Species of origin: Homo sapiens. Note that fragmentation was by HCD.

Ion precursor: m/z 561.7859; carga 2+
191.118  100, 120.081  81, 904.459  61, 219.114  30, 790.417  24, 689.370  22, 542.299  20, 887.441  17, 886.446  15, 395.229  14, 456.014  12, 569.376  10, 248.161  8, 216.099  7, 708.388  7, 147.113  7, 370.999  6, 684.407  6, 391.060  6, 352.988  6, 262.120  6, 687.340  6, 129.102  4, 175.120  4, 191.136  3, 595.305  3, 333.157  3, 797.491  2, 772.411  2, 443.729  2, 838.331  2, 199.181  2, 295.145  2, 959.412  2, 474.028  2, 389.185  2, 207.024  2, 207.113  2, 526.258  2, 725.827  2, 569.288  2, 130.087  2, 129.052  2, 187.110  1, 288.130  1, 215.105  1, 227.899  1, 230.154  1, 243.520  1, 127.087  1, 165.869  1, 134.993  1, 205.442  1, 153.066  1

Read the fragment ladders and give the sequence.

Taking the precursor at m/z 561.7859 with its charge of 2+, we get a neutral mass of 1121.557 Da.

The y ions, taken from the C-terminus, build up from water plus a proton (19.018):
y1 147.113: +128.095 = K
y2 248.161: +101.048 = T
y3 395.229: +147.068 = F
y4 542.299: +147.070 = F
y5 689.370: +147.071 = F
y6 790.417: +101.047 = T
y7 904.459: +114.042 = N
From the end of the y ladder to the whole peptide (MH+): 218.11 = possibly A + F (order not shown)

b ions in order from the N-terminus, measured from a proton (1.007):
b2 219.114: +218.107 = possibly A + F (order not shown)
b3 333.157: +114.043 = N

From these steps alone: [218.107 Da]NTFFFTK.

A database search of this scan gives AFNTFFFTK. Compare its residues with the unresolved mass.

218.107 Da is AF, whose residues add up to 218.106.
Total: 1121.555 Da calculated, 1121.557 Da from the precursor.

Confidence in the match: high, 99%
Fragment assignments: 147.113 [y1] | 248.161 [y2] | 395.229 [y3] | 542.299 [y4] | 689.370 [y5] | 790.417 [y6] | 904.459 [y7] | 219.114 [b2] | 333.157 [b3] | 129.102 [y1-H2O] | 130.087 [y1-NH3] | 230.154 [y2-H2O] | 772.411 [y6-H2O] | 886.446 [y7-H2O] | 887.441 [y7-NH3] | 443.729 [y7-H2O++] | 191.118 [a2] | 216.099 [internal NT] | 262.120 [internal FN] | 295.145 [internal FF] | 120.081 [Imm-F]